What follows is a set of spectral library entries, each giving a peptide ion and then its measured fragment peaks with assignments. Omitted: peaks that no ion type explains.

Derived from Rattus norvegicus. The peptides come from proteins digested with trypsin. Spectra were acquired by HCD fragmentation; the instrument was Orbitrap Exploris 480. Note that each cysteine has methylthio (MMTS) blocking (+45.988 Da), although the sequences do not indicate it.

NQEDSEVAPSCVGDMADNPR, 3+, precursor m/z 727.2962
175.119,"24" y1
272.173,"28" y2
386.215,"21" y3
501.243,"19" y4
572.281,"37" y5
654.259,"30" y12²⁺
703.316,"22" y6
802.320,"15" b7
818.340,"19" y7
855.350,"13" b8-H2O
856.329,"18" b8-NH3
873.356,"30" b8
875.361,"100" y8
974.430,"18" y9
1123.430,"16" y10
1210.464,"19" y11
1307.526,"21" y12
ID confidence: 0.99

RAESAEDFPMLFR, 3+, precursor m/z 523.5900
120.081,"100" imm F
175.119,"28" y1
332.186,"37" y5²⁺
357.186,"6" b3
435.269,"10" y3
444.221,"11" b4
454.229,"21" y7-H2O²⁺
566.311,"17" y4
644.305,"11" b6
663.365,"56" y5
759.325,"79" b7
906.397,"11" b8
ID confidence: 0.99

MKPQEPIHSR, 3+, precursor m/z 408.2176
110.071,"35" imm H
175.120,"18" y1
198.124,"17" int. PQ-CO
200.109,"14" y3²⁺
226.119,"60" int. PQ
230.114,"6" int. QE-CO
243.117,"5" b2-NH3
258.108,"9" int. QE
260.144,"12" b2
262.150,"18" y2
305.180,"11" y5²⁺
321.840,"19" y8³⁺
355.161,"32" int. PQE
364.536,"12" y9³⁺
399.209,"30" y3
424.722,"21" y7-H2O²⁺
425.217,"27" y7-NH3²⁺
433.730,"10" y7²⁺
473.747,"9" y8-NH3²⁺
482.254,"94" y8²⁺
609.348,"100" y5
702.359,"9" int. PQEPIH
738.391,"68" y6
866.444,"28" y7
ID confidence: 0.99